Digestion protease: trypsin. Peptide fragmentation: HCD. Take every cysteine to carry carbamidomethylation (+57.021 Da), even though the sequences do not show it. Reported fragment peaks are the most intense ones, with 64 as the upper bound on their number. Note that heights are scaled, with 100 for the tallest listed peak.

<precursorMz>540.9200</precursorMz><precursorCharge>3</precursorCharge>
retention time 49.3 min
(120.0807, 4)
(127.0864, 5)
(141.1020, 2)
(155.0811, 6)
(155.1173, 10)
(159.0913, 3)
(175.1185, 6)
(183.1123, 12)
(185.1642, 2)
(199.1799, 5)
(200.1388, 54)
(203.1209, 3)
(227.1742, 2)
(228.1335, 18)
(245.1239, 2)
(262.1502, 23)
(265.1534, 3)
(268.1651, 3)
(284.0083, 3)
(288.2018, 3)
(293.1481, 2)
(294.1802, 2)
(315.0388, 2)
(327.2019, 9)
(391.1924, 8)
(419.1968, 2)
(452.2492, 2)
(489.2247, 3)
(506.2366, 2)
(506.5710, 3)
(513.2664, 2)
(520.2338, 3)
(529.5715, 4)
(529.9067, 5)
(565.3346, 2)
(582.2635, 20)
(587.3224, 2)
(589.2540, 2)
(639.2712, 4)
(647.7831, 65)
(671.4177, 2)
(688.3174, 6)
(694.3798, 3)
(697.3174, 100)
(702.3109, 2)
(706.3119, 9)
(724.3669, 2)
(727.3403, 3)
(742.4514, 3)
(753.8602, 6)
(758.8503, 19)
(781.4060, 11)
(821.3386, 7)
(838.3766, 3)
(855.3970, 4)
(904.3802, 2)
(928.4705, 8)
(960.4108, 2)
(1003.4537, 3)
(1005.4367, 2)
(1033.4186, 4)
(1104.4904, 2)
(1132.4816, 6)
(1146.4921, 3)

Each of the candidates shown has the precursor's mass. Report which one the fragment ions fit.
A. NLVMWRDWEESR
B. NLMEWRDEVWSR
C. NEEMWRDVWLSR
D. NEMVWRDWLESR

Candidate A. Looking at matched b and y ions, we get 13 for A, 5 for B, 3 for C and 4 for D.

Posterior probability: 0.99
Peak assignments:
* 175.12 = y1
* 262.15 = y2
* 391.19 = y3
* 520.23 = y4
* 706.31 = y5
* 821.34 = y6
* 489.22 = y7(2+)
* 582.26 = y8(2+)
* 647.78 = y9(2+)
* 697.32 = y10(2+)
* 753.86 = y11(2+)
* 228.13 = b2
* 327.20 = b3
* 245.12 = y2-NH3
* 960.41 = y7-NH3
* 1146.49 = y8-NH3
* 639.27 = y9-NH3(2+)
* 200.14 = a2
* 589.25 = internal-MWRD
* 159.09 = imm W